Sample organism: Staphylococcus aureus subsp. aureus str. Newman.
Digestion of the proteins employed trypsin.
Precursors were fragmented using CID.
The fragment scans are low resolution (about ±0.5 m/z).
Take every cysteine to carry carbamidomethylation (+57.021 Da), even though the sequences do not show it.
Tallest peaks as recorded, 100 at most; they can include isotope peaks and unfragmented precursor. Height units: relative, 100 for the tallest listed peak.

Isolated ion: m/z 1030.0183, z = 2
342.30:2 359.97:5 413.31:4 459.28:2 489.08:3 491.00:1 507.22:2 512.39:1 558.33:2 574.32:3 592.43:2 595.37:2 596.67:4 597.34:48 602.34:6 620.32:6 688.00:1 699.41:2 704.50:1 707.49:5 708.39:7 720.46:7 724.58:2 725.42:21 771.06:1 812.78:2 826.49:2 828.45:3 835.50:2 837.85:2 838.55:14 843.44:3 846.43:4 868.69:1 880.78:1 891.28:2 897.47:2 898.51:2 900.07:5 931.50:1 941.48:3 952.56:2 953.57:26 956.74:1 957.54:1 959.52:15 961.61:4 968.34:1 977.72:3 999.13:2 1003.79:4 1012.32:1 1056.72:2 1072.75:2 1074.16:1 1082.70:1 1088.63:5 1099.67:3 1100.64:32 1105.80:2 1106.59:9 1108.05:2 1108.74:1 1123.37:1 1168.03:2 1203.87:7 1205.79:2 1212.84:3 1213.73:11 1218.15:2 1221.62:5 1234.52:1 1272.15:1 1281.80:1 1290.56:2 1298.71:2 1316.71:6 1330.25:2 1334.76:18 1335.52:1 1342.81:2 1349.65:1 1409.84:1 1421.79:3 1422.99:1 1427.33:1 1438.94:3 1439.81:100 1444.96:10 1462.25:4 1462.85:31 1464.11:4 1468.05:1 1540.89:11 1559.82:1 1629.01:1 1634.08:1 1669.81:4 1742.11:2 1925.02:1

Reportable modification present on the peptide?
Yes, the following: a heavy SILAC label on R17.

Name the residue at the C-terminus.
Arginine, R.

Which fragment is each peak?
413.31 y3 +LDR[Label:13C(6)15N(4)]
597.34 y5 +PS
725.42 y6 +Q
838.55 y7 +I
953.57 y8 +D
1100.64 y9 +F
1213.73 y10 +L
1439.81 y12 +PE
720.46 y12++
1540.89 y13 +T
1669.81 y14 +E
900.07 y15++ +E
620.32 b5
846.43 b7 +PE
959.52 b8 +L
1106.59 b9 +F
1221.62 b10 +D
1334.76 b11 +I
1462.85 b12 +Q
707.49 y6-H2O
708.39 y6-NH3
1421.79 y12-H2O
602.34 b5-H2O
699.41 b6-H2O
828.45 b7-H2O
941.48 b8-H2O
1088.63 b9-H2O
1316.71 b11-H2O
1444.96 b12-H2O
592.43 a5
1422.99 y12-H2O M+1

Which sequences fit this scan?
FIEETPELFDIQPSLDR[Label:13C(6)15N(4)]
Reliability: confident
Other candidates: nothing close

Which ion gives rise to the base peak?
At m/z 1439.81: y12, corresponding to the last 12 residues (PELFDIQPSLDR), charge 1+.

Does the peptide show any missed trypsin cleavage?
None present.